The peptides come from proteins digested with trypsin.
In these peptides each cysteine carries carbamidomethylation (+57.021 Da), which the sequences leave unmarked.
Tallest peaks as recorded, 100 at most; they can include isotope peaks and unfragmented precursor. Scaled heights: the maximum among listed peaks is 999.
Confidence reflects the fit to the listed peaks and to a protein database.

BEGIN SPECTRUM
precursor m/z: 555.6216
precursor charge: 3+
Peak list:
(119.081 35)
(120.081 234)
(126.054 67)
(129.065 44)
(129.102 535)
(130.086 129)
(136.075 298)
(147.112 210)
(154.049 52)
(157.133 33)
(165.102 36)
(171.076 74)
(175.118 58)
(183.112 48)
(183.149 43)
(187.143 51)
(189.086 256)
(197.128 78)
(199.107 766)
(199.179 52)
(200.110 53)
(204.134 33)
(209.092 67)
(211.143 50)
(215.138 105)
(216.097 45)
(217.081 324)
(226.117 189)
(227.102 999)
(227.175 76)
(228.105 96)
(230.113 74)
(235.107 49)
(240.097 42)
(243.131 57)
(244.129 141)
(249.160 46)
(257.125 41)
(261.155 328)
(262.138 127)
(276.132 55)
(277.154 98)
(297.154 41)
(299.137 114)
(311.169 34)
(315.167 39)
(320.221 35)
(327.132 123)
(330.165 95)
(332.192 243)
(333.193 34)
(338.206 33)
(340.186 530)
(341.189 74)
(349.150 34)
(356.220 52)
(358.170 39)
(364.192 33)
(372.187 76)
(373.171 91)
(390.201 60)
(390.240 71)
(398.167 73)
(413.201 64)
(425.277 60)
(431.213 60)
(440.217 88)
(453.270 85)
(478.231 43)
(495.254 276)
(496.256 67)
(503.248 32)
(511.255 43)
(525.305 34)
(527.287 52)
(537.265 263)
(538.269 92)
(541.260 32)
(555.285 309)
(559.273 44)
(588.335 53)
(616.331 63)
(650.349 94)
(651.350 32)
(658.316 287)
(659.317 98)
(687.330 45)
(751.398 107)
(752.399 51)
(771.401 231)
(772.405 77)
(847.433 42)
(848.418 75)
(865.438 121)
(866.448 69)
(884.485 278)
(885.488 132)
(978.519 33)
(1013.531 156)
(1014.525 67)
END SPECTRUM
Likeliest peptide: SELTQQLNTLFQDK [almost certain, 99%]
Monoisotopic mass: 1663.8417 Da
Precursor mass error: +0.8 ppm
Share of listed intensity explained: 30%
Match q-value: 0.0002
Precursor neutral mass: 1663.843 Da
Residues the ladder does not order: S1-E2
Fragment assignments: 120.081 Imm-F, 129.102 y1-18, 130.086 y1-17, 147.112 y1, 189.086 a2, 217.081 b2, 244.129 y2-18, 262.138 y2, 330.165 b3, 358.170 internal TQQ, 372.187 y3-18, 373.171 y3-17, 390.201 y3, 413.201 b4-18, 431.213 b4, 537.265 y4, 538.269 y4 isotope, 541.260 b5-18, 559.273 b5, 650.349 y5, 651.350 y5 isotope, 687.330 b6, 751.398 y6, 752.399 y6 isotope, 847.433 y7-18, 848.418 y7-17, 865.438 y7, 866.448 y7 isotope, 978.519 y8